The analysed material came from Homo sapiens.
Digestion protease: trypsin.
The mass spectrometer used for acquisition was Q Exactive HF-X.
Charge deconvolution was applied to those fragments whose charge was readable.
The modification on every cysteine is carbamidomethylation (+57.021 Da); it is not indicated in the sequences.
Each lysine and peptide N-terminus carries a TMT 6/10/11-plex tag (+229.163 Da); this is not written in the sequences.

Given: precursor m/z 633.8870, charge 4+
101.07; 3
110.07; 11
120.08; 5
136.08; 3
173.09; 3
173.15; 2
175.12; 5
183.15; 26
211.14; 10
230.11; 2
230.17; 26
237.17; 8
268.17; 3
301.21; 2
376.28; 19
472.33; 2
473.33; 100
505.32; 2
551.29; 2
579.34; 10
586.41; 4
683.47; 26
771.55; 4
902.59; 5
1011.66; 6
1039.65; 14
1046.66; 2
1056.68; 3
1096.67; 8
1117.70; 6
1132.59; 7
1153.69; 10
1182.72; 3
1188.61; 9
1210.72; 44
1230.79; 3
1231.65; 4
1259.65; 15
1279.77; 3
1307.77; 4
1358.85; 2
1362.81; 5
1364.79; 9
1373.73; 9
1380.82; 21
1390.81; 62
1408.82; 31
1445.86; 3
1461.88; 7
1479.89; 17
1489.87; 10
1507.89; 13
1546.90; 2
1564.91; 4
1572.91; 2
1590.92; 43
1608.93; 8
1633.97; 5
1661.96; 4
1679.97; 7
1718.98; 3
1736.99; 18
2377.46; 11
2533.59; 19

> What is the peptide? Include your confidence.
ALKMHGGGPTVTAGLPLPK (confidence 0.99)

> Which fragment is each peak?
mz,ion
110.07,H immonium
173.09,TA internal
183.15,LP-CO internal
211.14,LP internal
230.11,TAG internal
230.17,tag ion
237.17,y2(2+)
268.17,GLP internal
301.21,b1
376.28,y1
473.33,y2
586.41,y3
683.47,y4
771.55,b3
902.59,b4
1011.66,a5
1039.65,b5
1096.67,b6
1153.69,b7
1182.72,a8
1210.72,b8
1279.77,a9
1307.77,b9
1380.82,a10
1390.81,b10-H2O
1408.82,b10
1479.89,a11
1489.87,b11-H2O
1507.89,b11
1590.92,b12-H2O
1608.93,b12
1661.96,b13-H2O
1679.97,b13
1718.98,b14-H2O
1736.99,b14